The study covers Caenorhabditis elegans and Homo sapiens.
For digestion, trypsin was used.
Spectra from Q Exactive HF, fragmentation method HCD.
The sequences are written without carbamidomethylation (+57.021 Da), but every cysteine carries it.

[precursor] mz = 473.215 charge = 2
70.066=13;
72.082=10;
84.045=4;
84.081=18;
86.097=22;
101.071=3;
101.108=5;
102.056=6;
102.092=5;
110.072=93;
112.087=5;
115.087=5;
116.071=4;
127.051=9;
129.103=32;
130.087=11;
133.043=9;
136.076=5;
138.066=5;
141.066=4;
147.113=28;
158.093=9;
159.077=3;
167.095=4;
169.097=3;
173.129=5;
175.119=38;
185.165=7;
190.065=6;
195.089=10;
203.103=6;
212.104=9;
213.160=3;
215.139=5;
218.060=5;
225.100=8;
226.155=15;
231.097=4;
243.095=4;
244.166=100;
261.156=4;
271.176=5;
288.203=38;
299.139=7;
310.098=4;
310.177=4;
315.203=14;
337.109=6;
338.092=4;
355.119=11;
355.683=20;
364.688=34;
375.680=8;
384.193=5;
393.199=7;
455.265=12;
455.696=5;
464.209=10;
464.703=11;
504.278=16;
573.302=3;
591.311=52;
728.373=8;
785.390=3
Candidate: CGHSSELR
Estimated probability: 0.99
Alternative assignments: none found
Calculated mass: 944.4134 Da | Share of listed intensity explained: 54% | Cleavages seen: 6 of 7 | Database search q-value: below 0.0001 | Protein: Ubiquitin-ribosomal protein eL40 fusion protein (ubq-2, P49632) | Taxon: Caenorhabditis elegans | Measured neutral mass: 944.415 Da
Ion assignments: immonium H (110.072), y5 (591.311), y2 (288.203), y1 (175.119), y6++ (364.688), immonium L/I (86.097), y6-H2O++ (355.683), y4 (504.278), b3 (355.119), prec-NH3++ (464.703), internal-GH (195.089), prec-H2O++ (464.209), a1 (133.043), y1-NH3 (158.093), y6 (728.373), internal-HS (225.100), y7++ (393.199), immonium E (102.056), a2 (190.065), b3-H2O (337.109), y2-NH3 (271.176), y7-H2O++ (384.193), immonium R-NH3 (112.087), b2 (218.060), immonium E-H2O (84.045), y5-H2O (573.302), y7 (785.390)